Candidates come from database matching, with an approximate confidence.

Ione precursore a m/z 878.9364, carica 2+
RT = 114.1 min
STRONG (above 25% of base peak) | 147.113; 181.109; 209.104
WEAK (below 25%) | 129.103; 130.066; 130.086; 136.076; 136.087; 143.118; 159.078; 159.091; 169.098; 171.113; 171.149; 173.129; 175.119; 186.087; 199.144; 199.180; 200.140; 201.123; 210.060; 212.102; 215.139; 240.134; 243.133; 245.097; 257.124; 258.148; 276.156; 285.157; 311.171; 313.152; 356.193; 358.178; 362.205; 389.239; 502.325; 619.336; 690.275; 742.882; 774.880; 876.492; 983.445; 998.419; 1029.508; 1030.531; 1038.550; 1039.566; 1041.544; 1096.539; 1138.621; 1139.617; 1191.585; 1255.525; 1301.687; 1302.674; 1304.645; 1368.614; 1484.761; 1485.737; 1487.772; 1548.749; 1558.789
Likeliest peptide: HAPM[Oxidation]ISDETWAIIEK, probability 0.99
Modifications: oxidation on M4
Calculated mass: 1755.8502 Da
Precursor mass error: +4.6 ppm
Cleavages seen: 7 of 14
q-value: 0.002
From protein: Ribonucleoside-diphosphate reductase large subunit (rnr-1, Q03604)
Protein positions: 118-132
Neutral mass: 1755.858 Da
Fragment annotation: y1-H2O+ 129.10 | y1-NH3+ 130.09 | y1+ 147.11 | imm W 159.09 | int(AP) 169.10 | int(IS-CO) 173.13 | a2+ 181.11 | int(IS) 201.12 | b2+ 209.10 | int(IE-CO) 215.14 | int(IE) 243.13 | y2-H2O+ 258.15 | y2+ 276.16 | int(PM[Oxidation]I) 358.18 | y3+ 389.24 | y4+ 502.33 | y13-CH4SO++ 742.88 | y13++ 774.88 | b9+ 998.42 | y10+ 1191.59 | b11+ 1255.53 | b12+ 1368.61 | y13-CH4SO+ 1484.76 | y13+ 1548.75

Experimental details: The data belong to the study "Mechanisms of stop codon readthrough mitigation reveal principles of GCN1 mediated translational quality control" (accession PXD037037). Species listed for the study: Caenorhabditis elegans and Homo sapiens. Protein digestion was performed with trypsin. Note that the data were acquired on Q Exactive HF with HCD fragmentation.